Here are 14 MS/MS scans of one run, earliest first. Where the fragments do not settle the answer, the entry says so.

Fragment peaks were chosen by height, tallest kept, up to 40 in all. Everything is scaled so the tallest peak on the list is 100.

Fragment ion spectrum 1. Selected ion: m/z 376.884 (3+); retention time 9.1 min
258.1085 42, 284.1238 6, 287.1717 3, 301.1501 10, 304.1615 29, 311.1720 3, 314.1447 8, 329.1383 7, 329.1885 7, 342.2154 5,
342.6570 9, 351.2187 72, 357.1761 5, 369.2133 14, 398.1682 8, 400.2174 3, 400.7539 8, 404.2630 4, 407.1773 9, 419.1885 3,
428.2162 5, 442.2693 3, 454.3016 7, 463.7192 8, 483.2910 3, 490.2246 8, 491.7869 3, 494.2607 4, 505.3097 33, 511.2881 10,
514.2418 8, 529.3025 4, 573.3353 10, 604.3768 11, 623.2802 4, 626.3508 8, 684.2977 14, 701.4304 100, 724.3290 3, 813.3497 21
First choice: AGEAVPVTTRK 0.99
Monoisotopic mass: 1127.6299 Da
Share of listed intensity explained: 57%
Annotated peaks:
258.1085 42 (b3), 284.1238 6 (?), 287.1717 3 (?), 301.1501 10 (?), 304.1615 29 (?), 311.1720 3 (?), 314.1447 8 (?), 329.1383 7 (?), 329.1885 7 (?), 342.2154 5 (y6-H2O(2+)),
342.6570 9 (?), 351.2187 72 (y6(2+)), 357.1761 5 (internal GEAV), 369.2133 14 (?), 398.1682 8 (?), 400.2174 3 (a5), 400.7539 8 (y7(2+)), 404.2630 4 (y3), 407.1773 9 (?), 419.1885 3 (?),
428.2162 5 (b5), 442.2693 3 (?), 454.3016 7 (?), 463.7192 8 (?), 483.2910 3 (?), 490.2246 8 (?), 491.7869 3 (y9-H2O(2+)), 494.2607 4 (?), 505.3097 33 (y4), 511.2881 10 (?),
514.2418 8 (?), 529.3025 4 (y10(2+)), 573.3353 10 (?), 604.3768 11 (y5), 623.2802 4 (?), 626.3508 8 (?), 684.2977 14 (?), 701.4304 100 (y6), 724.3290 3 (?), 813.3497 21 (?)
Likely also present: KGDPIPK/2 at m/z 377.73, with 301.15 = b3, 454.30 = y4, 511.29 = b5, 626.35 = y6

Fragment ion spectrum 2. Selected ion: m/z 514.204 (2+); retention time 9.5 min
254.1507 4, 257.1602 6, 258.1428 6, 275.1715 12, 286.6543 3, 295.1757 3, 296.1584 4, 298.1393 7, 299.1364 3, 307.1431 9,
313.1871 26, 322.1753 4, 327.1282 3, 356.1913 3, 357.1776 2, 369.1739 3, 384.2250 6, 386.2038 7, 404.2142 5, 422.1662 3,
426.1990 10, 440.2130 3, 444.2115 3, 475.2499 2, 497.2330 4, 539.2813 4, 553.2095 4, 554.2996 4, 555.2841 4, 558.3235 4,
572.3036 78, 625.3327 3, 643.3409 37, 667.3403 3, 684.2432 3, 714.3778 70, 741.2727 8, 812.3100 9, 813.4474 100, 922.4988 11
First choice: TNAGMMDC[Carbamidomethyl]K 0.90
Monoisotopic mass: 1026.3933 Da
Share of listed intensity explained: 8%
Protein's organism: Myxococcus xanthus
Annotated peaks:
254.1507 4 (?), 257.1602 6 (?), 258.1428 6 (?), 275.1715 12 (?), 286.6543 3 (?), 295.1757 3 (?), 296.1584 4 (?), 298.1393 7 (?), 299.1364 3 (?), 307.1431 9 (y2),
313.1871 26 (?), 322.1753 4 (?), 327.1282 3 (b4-NH3), 356.1913 3 (?), 357.1776 2 (?), 369.1739 3 (?), 384.2250 6 (?), 386.2038 7 (?), 404.2142 5 (?), 422.1662 3 (y3),
426.1990 10 (?), 440.2130 3 (?), 444.2115 3 (?), 475.2499 2 (?), 497.2330 4 (?), 539.2813 4 (?), 553.2095 4 (y4), 554.2996 4 (?), 555.2841 4 (?), 558.3235 4 (?),
572.3036 78 (?), 625.3327 3 (?), 643.3409 37 (?), 667.3403 3 (?), 684.2432 3 (y5), 714.3778 70 (?), 741.2727 8 (y6), 812.3100 9 (y7), 813.4474 100 (?), 922.4988 11 (?)
Likely also present: NVVAAPAEQK/2 at m/z 513.78, with 275.17 = y2, 313.19 = b3, 384.23 = b4, 404.21 = y3, 475.25 = y4, 572.30 = y5, 643.34 = y6, 714.38 = y7, 813.45 = y8

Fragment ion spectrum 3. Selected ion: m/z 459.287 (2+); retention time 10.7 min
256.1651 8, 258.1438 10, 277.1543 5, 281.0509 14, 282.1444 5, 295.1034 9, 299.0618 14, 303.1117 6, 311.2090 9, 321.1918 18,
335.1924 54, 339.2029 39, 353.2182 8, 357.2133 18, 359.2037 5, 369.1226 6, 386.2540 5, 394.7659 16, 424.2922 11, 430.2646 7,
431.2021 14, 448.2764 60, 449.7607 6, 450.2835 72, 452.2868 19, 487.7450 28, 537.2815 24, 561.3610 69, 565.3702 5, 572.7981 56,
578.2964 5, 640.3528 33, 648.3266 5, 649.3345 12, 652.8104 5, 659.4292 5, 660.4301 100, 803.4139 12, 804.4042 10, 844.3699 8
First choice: EKVILSTK 0.99
Monoisotopic mass: 916.5593 Da
Share of listed intensity explained: 58%
Annotated peaks:
256.1651 8 (?), 258.1438 10 (b2), 277.1543 5 (?), 281.0509 14 (?), 282.1444 5 (?), 295.1034 9 (?), 299.0618 14 (?), 303.1117 6 (?), 311.2090 9 (?), 321.1918 18 (?),
335.1924 54 (y3), 339.2029 39 (b3-H2O), 353.2182 8 (?), 357.2133 18 (b3), 359.2037 5 (?), 369.1226 6 (?), 386.2540 5 (y7-NH3(2+)), 394.7659 16 (y7(2+)), 424.2922 11 (?), 430.2646 7 (y4-H2O),
431.2021 14 (?), 448.2764 60 (y4), 449.7607 6 (?), 450.2835 72 (prec-H2O(2+)), 452.2868 19 (b4-H2O), 487.7450 28 (?), 537.2815 24 (?), 561.3610 69 (y5), 565.3702 5 (b5-H2O), 572.7981 56 (?),
578.2964 5 (?), 640.3528 33 (?), 648.3266 5 (?), 649.3345 12 (?), 652.8104 5 (?), 659.4292 5 (?), 660.4301 100 (y6), 803.4139 12 (?), 804.4042 10 (?), 844.3699 8 (?)

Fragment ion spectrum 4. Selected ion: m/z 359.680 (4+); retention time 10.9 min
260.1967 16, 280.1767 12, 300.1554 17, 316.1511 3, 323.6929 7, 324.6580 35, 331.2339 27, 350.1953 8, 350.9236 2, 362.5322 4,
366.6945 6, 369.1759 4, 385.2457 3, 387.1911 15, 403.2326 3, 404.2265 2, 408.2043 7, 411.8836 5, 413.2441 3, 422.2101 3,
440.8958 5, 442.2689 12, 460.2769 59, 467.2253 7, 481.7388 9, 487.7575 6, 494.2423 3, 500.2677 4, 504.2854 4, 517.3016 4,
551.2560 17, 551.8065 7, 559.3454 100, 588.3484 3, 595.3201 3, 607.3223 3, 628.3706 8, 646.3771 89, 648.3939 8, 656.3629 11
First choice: DSMKLEHKYER 0.90
Monoisotopic mass: 1434.6925 Da
Share of listed intensity explained: 8%
Annotated peaks:
260.1967 16 (?), 280.1767 12 (?), 300.1554 17 (?), 316.1511 3 (?), 323.6929 7 (?), 324.6580 35 (?), 331.2339 27 (?), 350.1953 8 (?), 350.9236 2 (?), 362.5322 4 (?),
366.6945 6 (y5(2+)), 369.1759 4 (?), 385.2457 3 (?), 387.1911 15 (?), 403.2326 3 (?), 404.2265 2 (?), 408.2043 7 (?), 411.8836 5 (y9(3+)), 413.2441 3 (?), 422.2101 3 (y6-H2O(2+)),
440.8958 5 (y10(3+)), 442.2689 12 (?), 460.2769 59 (?), 467.2253 7 (y3), 481.7388 9 (?), 487.7575 6 (y7(2+)), 494.2423 3 (?), 500.2677 4 (?), 504.2854 4 (?), 517.3016 4 (?),
551.2560 17 (?), 551.8065 7 (y8(2+)), 559.3454 100 (?), 588.3484 3 (?), 595.3201 3 (y4), 607.3223 3 (?), 628.3706 8 (?), 646.3771 89 (?), 648.3939 8 (?), 656.3629 11 (?)
Likely also present: ASVEALK/2 at m/z 359.21, with 260.20 = y2, 331.23 = y3, 460.28 = y4, 559.35 = y5, 646.38 = y6

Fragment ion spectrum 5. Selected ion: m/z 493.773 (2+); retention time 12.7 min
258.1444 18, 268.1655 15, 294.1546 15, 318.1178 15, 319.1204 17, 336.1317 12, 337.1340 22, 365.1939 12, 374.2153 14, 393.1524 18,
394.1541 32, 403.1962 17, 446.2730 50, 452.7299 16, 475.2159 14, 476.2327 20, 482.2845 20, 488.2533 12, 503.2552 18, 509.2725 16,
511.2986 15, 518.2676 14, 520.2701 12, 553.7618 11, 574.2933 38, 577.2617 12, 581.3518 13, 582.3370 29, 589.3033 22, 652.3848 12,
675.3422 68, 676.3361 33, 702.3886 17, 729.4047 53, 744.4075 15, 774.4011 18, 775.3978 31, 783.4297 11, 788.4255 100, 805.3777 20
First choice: TGVFAGVHAK 0.90
Monoisotopic mass: 985.5345 Da
Share of listed intensity explained: 13%
Annotated peaks:
258.1444 18 (b3), 268.1655 15 (?), 294.1546 15 (?), 318.1178 15 (?), 319.1204 17 (?), 336.1317 12 (?), 337.1340 22 (?), 365.1939 12 (?), 374.2153 14 (?), 393.1524 18 (?),
394.1541 32 (?), 403.1962 17 (?), 446.2730 50 (?), 452.7299 16 (?), 475.2159 14 (?), 476.2327 20 (?), 482.2845 20 (?), 488.2533 12 (?), 503.2552 18 (?), 509.2725 16 (?),
511.2986 15 (y5), 518.2676 14 (?), 520.2701 12 (?), 553.7618 11 (?), 574.2933 38 (?), 577.2617 12 (?), 581.3518 13 (?), 582.3370 29 (y6), 589.3033 22 (?), 652.3848 12 (?),
675.3422 68 (?), 676.3361 33 (?), 702.3886 17 (?), 729.4047 53 (y7), 744.4075 15 (?), 774.4011 18 (?), 775.3978 31 (?), 783.4297 11 (?), 788.4255 100 (?), 805.3777 20 (?)
Likely also present: VVLTAEGAAR/2 at m/z 493.78, with 374.22 = y4, 503.26 = y5, 574.29 = y6, 675.34 = y7, 788.43 = y8

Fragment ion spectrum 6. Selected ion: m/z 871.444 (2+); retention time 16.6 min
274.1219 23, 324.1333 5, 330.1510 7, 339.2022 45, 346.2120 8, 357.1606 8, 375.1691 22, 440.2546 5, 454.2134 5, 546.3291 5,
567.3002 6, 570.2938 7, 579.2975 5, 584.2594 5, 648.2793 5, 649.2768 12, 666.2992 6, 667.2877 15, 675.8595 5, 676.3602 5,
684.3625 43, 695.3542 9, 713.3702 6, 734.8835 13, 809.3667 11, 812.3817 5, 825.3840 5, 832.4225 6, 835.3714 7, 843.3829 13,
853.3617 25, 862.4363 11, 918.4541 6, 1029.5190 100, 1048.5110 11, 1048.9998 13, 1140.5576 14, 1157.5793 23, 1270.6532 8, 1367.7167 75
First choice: AMATPIQPEEQTVQAK 0.90
Monoisotopic mass: 1740.8716 Da
Share of listed intensity explained: 73%
Annotated peaks:
274.1219 23 (b3), 324.1333 5 (?), 330.1510 7 (?), 339.2022 45 (internal PIQ), 346.2120 8 (y3), 357.1606 8 (b4-H2O), 375.1691 22 (b4), 440.2546 5 (?), 454.2134 5 (b5-H2O), 546.3291 5 (y5),
567.3002 6 (b6-H2O), 570.2938 7 (y10-H2O(2+)), 579.2975 5 (y10(2+)), 584.2594 5 (?), 648.2793 5 (?), 649.2768 12 (?), 666.2992 6 (?), 667.2877 15 (?), 675.8595 5 (y12-NH3(2+)), 676.3602 5 (y12-NH3(2+) 13C),
684.3625 43 (y12(2+)), 695.3542 9 (b7-H2O), 713.3702 6 (b7), 734.8835 13 (y13(2+)), 809.3667 11 (?), 812.3817 5 (?), 825.3840 5 (?), 832.4225 6 (?), 835.3714 7 (?), 843.3829 13 (?),
853.3617 25 (?), 862.4363 11 (prec-H2O(2+)), 918.4541 6 (?), 1029.5190 100 (y9), 1048.5110 11 (?), 1048.9998 13 (?), 1140.5576 14 (y10-NH3), 1157.5793 23 (y10), 1270.6532 8 (y11), 1367.7167 75 (y12)

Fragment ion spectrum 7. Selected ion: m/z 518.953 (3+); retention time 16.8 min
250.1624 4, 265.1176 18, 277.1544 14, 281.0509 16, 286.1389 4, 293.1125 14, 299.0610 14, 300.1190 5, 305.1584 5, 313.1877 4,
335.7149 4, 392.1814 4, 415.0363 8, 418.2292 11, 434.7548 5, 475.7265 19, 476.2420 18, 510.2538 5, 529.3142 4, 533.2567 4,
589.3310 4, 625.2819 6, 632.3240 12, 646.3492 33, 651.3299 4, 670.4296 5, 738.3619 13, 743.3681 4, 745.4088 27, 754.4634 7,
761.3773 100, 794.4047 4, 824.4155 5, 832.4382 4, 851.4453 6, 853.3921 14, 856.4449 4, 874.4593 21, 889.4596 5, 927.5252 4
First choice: VADDVKEGAPSVLVR 0.60
Annotated peaks:
250.1624 4 (?), 265.1176 18 (?), 277.1544 14 (?), 281.0509 16 (?), 286.1389 4 (b3), 293.1125 14 (?), 299.0610 14 (?), 300.1190 5 (?), 305.1584 5 (?), 313.1877 4 (?),
335.7149 4 (y6(2+)), 392.1814 4 (?), 415.0363 8 (?), 418.2292 11 (?), 434.7548 5 (?), 475.7265 19 (?), 476.2420 18 (?), 510.2538 5 (?), 529.3142 4 (?), 533.2567 4 (?),
589.3310 4 (?), 625.2819 6 (?), 632.3240 12 (b13-H2O(2+)), 646.3492 33 (?), 651.3299 4 (?), 670.4296 5 (y6), 738.3619 13 (?), 743.3681 4 (?), 745.4088 27 (?), 754.4634 7 (?),
761.3773 100 (?), 794.4047 4 (?), 824.4155 5 (?), 832.4382 4 (?), 851.4453 6 (?), 853.3921 14 (?), 856.4449 4 (?), 874.4593 21 (?), 889.4596 5 (?), 927.5252 4 (y9)
Likely also present: YLDGLTAER/2 at m/z 519.27, with 277.15 = b2, 392.18 = b3, 589.33 = y5, 646.35 = y6, 761.38 = y7, 874.46 = y8

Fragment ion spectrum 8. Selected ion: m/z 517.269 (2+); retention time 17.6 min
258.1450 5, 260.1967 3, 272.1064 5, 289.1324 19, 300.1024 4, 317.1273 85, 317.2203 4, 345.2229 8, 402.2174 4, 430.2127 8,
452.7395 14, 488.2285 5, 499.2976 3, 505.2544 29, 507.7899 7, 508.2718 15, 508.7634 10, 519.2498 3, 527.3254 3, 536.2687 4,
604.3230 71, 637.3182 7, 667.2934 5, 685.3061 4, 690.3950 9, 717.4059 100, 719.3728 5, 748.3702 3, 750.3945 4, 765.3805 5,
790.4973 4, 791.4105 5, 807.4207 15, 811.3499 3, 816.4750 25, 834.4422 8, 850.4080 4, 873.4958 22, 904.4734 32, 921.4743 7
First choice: C[Carbamidomethyl]GVIVC[Carbamidomethyl]GIR 0.99
Monoisotopic mass: 1032.5209 Da
Share of listed intensity explained: 65%
Annotated peaks:
258.1450 5 (?), 260.1967 3 (?), 272.1064 5 (?), 289.1324 19 (a3), 300.1024 4 (?), 317.1273 85 (b3), 317.2203 4 (?), 345.2229 8 (y3), 402.2174 4 (a4), 430.2127 8 (b4),
452.7395 14 (?), 488.2285 5 (y4-NH3), 499.2976 3 (?), 505.2544 29 (y4), 507.7899 7 (?), 508.2718 15 (?), 508.7634 10 (?), 519.2498 3 (?), 527.3254 3 (?), 536.2687 4 (?),
604.3230 71 (y5), 637.3182 7 (?), 667.2934 5 (?), 685.3061 4 (?), 690.3950 9 (?), 717.4059 100 (y6), 719.3728 5 (?), 748.3702 3 (?), 750.3945 4 (?), 765.3805 5 (?),
790.4973 4 (?), 791.4105 5 (?), 807.4207 15 (?), 811.3499 3 (?), 816.4750 25 (y7), 834.4422 8 (?), 850.4080 4 (?), 873.4958 22 (y8), 904.4734 32 (?), 921.4743 7 (?)
Likely also present: KPGLTMVMR/2 at m/z 516.79, with 536.27 = y4, 637.32 = y5, 750.39 = y6, 807.42 = y7, 904.47 = y8

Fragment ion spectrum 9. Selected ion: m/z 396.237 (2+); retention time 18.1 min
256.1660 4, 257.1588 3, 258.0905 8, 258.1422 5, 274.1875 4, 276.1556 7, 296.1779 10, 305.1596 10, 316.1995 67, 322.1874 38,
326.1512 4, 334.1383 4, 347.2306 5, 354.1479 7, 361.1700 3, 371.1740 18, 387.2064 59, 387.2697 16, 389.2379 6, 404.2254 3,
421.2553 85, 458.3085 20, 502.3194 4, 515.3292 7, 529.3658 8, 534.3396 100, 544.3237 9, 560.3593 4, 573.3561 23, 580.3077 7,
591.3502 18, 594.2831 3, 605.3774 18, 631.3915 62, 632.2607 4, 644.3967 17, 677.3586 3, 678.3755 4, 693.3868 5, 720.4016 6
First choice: FAALIEK 0.90
Monoisotopic mass: 790.4589 Da
Share of listed intensity explained: 9%
Protein's organism: Myxococcus xanthus
Annotated peaks:
256.1660 4 (?), 257.1588 3 (?), 258.0905 8 (?), 258.1422 5 (y2-H2O), 274.1875 4 (?), 276.1556 7 (y2), 296.1779 10 (?), 305.1596 10 (?), 316.1995 67 (?), 322.1874 38 (?),
326.1512 4 (?), 334.1383 4 (?), 347.2306 5 (?), 354.1479 7 (?), 361.1700 3 (?), 371.1740 18 (?), 387.2064 59 (?), 387.2697 16 (?), 389.2379 6 (y3), 404.2254 3 (?),
421.2553 85 (?), 458.3085 20 (?), 502.3194 4 (y4), 515.3292 7 (?), 529.3658 8 (?), 534.3396 100 (?), 544.3237 9 (?), 560.3593 4 (?), 573.3561 23 (y5), 580.3077 7 (?),
591.3502 18 (?), 594.2831 3 (?), 605.3774 18 (?), 631.3915 62 (?), 632.2607 4 (?), 644.3967 17 (y6), 677.3586 3 (?), 678.3755 4 (?), 693.3868 5 (?), 720.4016 6 (?)

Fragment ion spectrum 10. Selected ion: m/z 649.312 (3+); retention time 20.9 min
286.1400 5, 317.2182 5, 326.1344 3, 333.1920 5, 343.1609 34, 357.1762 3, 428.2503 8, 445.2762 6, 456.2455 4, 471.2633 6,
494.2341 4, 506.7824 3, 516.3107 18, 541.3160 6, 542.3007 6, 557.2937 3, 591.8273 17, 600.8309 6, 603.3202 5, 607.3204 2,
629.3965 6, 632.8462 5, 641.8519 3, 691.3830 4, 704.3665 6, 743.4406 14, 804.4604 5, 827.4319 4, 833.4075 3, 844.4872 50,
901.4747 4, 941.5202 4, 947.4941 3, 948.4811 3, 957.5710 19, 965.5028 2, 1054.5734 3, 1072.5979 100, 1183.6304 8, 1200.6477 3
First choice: VETYTDVTGFETSGGQVR 0.60
Annotated peaks:
286.1400 5 (?), 317.2182 5 (?), 326.1344 3 (?), 333.1920 5 (?), 343.1609 34 (?), 357.1762 3 (?), 428.2503 8 (?), 445.2762 6 (?), 456.2455 4 (?), 471.2633 6 (?),
494.2341 4 (?), 506.7824 3 (?), 516.3107 18 (?), 541.3160 6 (?), 542.3007 6 (?), 557.2937 3 (?), 591.8273 17 (?), 600.8309 6 (?), 603.3202 5 (y6), 607.3204 2 (?),
629.3965 6 (?), 632.8462 5 (?), 641.8519 3 (?), 691.3830 4 (?), 704.3665 6 (y7), 743.4406 14 (?), 804.4604 5 (?), 827.4319 4 (?), 833.4075 3 (y8), 844.4872 50 (?),
901.4747 4 (?), 941.5202 4 (?), 947.4941 3 (?), 948.4811 3 (?), 957.5710 19 (?), 965.5028 2 (?), 1054.5734 3 (?), 1072.5979 100 (?), 1183.6304 8 (?), 1200.6477 3 (?)

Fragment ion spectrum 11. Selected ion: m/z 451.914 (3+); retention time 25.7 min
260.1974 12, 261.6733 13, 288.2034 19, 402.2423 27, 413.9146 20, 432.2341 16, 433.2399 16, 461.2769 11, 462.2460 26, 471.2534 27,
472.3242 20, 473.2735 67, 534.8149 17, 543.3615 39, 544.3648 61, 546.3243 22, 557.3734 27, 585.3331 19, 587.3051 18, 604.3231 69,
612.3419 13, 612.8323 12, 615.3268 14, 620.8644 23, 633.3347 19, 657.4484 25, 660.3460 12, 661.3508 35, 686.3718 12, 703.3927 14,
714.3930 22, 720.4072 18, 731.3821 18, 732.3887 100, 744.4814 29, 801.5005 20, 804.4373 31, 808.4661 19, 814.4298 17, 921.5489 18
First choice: EALVHTVMANLR 0.99
Monoisotopic mass: 1352.7235 Da
Share of listed intensity explained: 24%
Protein's organism: Myxococcus xanthus
Annotated peaks:
260.1974 12 (?), 261.6733 13 (?), 288.2034 19 (y2), 402.2423 27 (y3), 413.9146 20 (?), 432.2341 16 (?), 433.2399 16 (?), 461.2769 11 (?), 462.2460 26 (y8-H2O(2+)), 471.2534 27 (y8(2+)),
472.3242 20 (?), 473.2735 67 (?), 534.8149 17 (?), 543.3615 39 (?), 544.3648 61 (?), 546.3243 22 (?), 557.3734 27 (?), 585.3331 19 (?), 587.3051 18 (?), 604.3231 69 (y5),
612.3419 13 (?), 612.8323 12 (?), 615.3268 14 (?), 620.8644 23 (?), 633.3347 19 (b6-H2O), 657.4484 25 (?), 660.3460 12 (?), 661.3508 35 (?), 686.3718 12 (y6-NH3), 703.3927 14 (y6),
714.3930 22 (?), 720.4072 18 (?), 731.3821 18 (?), 732.3887 100 (?), 744.4814 29 (?), 801.5005 20 (?), 804.4373 31 (y7), 808.4661 19 (?), 814.4298 17 (?), 921.5489 18 (?)

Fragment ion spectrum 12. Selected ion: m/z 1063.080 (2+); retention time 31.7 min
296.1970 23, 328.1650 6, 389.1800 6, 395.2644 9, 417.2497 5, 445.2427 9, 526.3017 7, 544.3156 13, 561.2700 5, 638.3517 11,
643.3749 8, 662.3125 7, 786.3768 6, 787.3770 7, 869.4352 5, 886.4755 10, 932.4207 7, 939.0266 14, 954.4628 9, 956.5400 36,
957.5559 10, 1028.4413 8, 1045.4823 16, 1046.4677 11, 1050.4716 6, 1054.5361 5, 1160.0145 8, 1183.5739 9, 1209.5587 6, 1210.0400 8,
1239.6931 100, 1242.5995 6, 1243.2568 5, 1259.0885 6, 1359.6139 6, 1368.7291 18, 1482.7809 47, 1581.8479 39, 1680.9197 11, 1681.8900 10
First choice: FTPVVVNEPSVPETVEILR 0.90
Monoisotopic mass: 2124.1467 Da
Share of listed intensity explained: 69%
Protein's organism: Myxococcus xanthus
Annotated peaks:
296.1970 23 (internal PVV), 328.1650 6 (b3-H2O), 389.1800 6 (?), 395.2644 9 (internal PVVV), 417.2497 5 (a4), 445.2427 9 (b4), 526.3017 7 (b5-H2O), 544.3156 13 (b5), 561.2700 5 (?), 638.3517 11 (internal PVVVNE),
643.3749 8 (b6), 662.3125 7 (?), 786.3768 6 (?), 787.3770 7 (?), 869.4352 5 (b8-NH3), 886.4755 10 (b8), 932.4207 7 (?), 939.0266 14 (y17(2+)), 954.4628 9 (?), 956.5400 36 (y8),
957.5559 10 (?), 1028.4413 8 (?), 1045.4823 16 (?), 1046.4677 11 (?), 1050.4716 6 (?), 1054.5361 5 (?), 1160.0145 8 (?), 1183.5739 9 (?), 1209.5587 6 (?), 1210.0400 8 (?),
1239.6931 100 (y11), 1242.5995 6 (?), 1243.2568 5 (?), 1259.0885 6 (?), 1359.6139 6 (?), 1368.7291 18 (y12), 1482.7809 47 (y13), 1581.8479 39 (y14), 1680.9197 11 (y15), 1681.8900 10 (?)

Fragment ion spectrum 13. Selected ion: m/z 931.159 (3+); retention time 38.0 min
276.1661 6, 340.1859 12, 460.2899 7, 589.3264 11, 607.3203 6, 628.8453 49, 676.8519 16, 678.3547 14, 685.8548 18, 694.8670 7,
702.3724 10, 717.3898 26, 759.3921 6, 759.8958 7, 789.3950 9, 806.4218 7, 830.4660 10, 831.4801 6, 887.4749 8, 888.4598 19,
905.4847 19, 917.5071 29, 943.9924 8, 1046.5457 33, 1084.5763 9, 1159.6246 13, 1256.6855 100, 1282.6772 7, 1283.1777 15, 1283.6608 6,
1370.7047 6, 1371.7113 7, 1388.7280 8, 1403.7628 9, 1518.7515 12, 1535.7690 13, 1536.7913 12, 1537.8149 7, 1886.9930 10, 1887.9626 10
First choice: QVAEGALHVPVEGTFPLESIQEALTR 0.99
Monoisotopic mass: 2790.4552 Da
Share of listed intensity explained: 88%
Protein's organism: Myxococcus xanthus
Annotated peaks:
276.1661 6 (y2), 340.1859 12 (internal PLE), 460.2899 7 (y4), 589.3264 11 (y5), 607.3203 6 (b12-NH3(2+)), 628.8453 49 (y11(2+)), 676.8519 16 (?), 678.3547 14 (?), 685.8548 18 (b14-H2O(2+)), 694.8670 7 (b14(2+)),
702.3724 10 (y12(2+)), 717.3898 26 (y6), 759.3921 6 (b15-H2O(2+)), 759.8958 7 (b15-NH3(2+)), 789.3950 9 (b8-NH3), 806.4218 7 (b8), 830.4660 10 (y7), 831.4801 6 (?), 887.4749 8 (b9-H2O), 888.4598 19 (b9-NH3),
905.4847 19 (b9), 917.5071 29 (y8), 943.9924 8 (y17(2+)), 1046.5457 33 (y9), 1084.5763 9 (b11-NH3), 1159.6246 13 (y10), 1256.6855 100 (y11), 1282.6772 7 (y24(2+)), 1283.1777 15 (y24(2+) 13C), 1283.6608 6 (?),
1370.7047 6 (b14-H2O), 1371.7113 7 (b14-NH3), 1388.7280 8 (b14), 1403.7628 9 (y12), 1518.7515 12 (b15-NH3), 1535.7690 13 (b15), 1536.7913 12 (?), 1537.8149 7 (?), 1886.9930 10 (y17), 1887.9626 10 (?)

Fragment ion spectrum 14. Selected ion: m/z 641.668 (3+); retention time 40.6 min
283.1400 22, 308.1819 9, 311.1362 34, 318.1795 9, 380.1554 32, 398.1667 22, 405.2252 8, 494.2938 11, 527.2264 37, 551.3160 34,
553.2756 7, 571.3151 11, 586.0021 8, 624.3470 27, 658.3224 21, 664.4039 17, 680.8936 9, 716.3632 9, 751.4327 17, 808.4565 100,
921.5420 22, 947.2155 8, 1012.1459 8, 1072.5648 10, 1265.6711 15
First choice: [Gln->pyro-Glu]-QGAASFLGEGTLGSLGFLSK 0.90
Monoisotopic mass: 1921.9785 Da
Share of listed intensity explained: 77%
Annotated peaks:
283.1400 22 (a4), 308.1819 9 (?), 311.1362 34 (b4), 318.1795 9 (internal FLG), 380.1554 32 (b5-H2O), 398.1667 22 (b5), 405.2252 8 (?), 494.2938 11 (y4), 527.2264 37 (b6-H2O), 551.3160 34 (y5),
553.2756 7 (?), 571.3151 11 (?), 586.0021 8 (?), 624.3470 27 (?), 658.3224 21 (b7), 664.4039 17 (y6), 680.8936 9 (?), 716.3632 9 (?), 751.4327 17 (y7), 808.4565 100 (y8),
921.5420 22 (y9), 947.2155 8 (?), 1012.1459 8 (?), 1072.5648 10 (?), 1265.6711 15 (y13)

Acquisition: The sample analysed here came from Myxococcus xanthus. Conditions of this sample: material: cells; treatment: biotin 100 µM and cephalexin 35 µg/ml; time: 4 h; medium: 1% CTT liquid medium; extract: streptavidin enrichment of biotinylated proteins, on-bead tryptic digest. Digestion enzyme: trypsin. How were the spectra acquired? On Orbitrap Exploris 480, using HCD.